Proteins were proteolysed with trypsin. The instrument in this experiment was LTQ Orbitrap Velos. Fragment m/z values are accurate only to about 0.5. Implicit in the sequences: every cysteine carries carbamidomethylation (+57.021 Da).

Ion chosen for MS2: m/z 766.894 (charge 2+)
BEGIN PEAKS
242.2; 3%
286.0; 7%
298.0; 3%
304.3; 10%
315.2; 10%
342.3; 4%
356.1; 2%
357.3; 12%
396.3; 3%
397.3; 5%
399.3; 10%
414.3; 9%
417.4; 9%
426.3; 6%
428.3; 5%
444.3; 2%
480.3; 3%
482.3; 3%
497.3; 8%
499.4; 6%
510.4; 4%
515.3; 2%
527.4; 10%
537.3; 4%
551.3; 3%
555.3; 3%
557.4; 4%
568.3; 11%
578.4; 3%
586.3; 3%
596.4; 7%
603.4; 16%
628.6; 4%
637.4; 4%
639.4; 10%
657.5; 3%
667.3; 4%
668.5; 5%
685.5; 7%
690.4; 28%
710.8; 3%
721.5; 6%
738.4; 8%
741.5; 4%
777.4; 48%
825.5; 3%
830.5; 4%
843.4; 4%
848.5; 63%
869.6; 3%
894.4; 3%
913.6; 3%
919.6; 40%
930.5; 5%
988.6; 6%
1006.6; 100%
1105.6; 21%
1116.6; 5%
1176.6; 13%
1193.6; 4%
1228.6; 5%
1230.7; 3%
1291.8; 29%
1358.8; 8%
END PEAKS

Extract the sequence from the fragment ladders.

Charge 2+ and m/z 766.894 put the neutral mass of the precursor at 1531.773 Da.

Stepping through the y ions from the C-terminus, beginning from water plus a proton (19.018):
y2 304.3: +285.3 = maybe E + R, or V + W; order not shown
y3 417.4: +113.1 = L/I
y4 603.4: +186.0 = W
y5 690.4: +87.0 = S
y6 777.4: +87.0 = S
y7 848.5: +71.1 = A
y8 919.6: +71.1 = A
y9 1006.6: +87.0 = S
y10 1105.6: +99.0 = V
y11 1176.6: +71.0 = A
y12 1291.8: +115.2 = D
From the last y ion to the whole peptide (MH+): 241.0 = maybe K/Q + L/I; order not shown

The b series goes from the N-terminus, and its starting value is a proton (1.007):
b2 242.2: +241.2 = maybe K/Q + L/I; order not shown
b3 357.3: +115.1 = D
b4 428.3: +71.0 = A
b5 527.4: +99.1 = V
b7 685.5: +158.1 = maybe A + S, or G + T; order not shown
b9 843.4: +157.9 = maybe A + S, or G + T; order not shown
b10 930.5: +87.1 = S
b11 1116.6: +186.1 = W
b13 1358.8: +242.2 = maybe E + L/I, or K/Q + N; order not shown
MH+ - H2O - last b ion: 156.0 = R

Across the two ladders, b 1358.8 to the complement of y 304.3: 129.3 = E

Together the steps give (241.2 Da)DAVSAASSWLER, with each open stretch written as its mass. Read L as L or I.

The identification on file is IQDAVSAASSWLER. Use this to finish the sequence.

IQ weighs 241.143, for the gap of 241.2.
Calculated mass 1531.763 Da; observed 1531.773 Da.

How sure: 99%
Ion assignments:
242.2 b2
304.3 y2
357.3 b3
399.3 y3-H2O
417.4 y3
428.3 b4
499.4 a5
510.4 b5-NH3
527.4 b5
596.4 b6-H2O
603.4 y4
657.5 a7
668.5 b7-NH3
685.5 b7
690.4 y5
738.4 b8-H2O
777.4 y6
825.5 b9-H2O
830.5 y7-H2O
843.4 b9
848.5 y7
913.6 b10-NH3
919.6 y8
930.5 b10
988.6 y9-H2O
1006.6 y9
1105.6 y10
1116.6 b11
1176.6 y11
1291.8 y12
1358.8 b13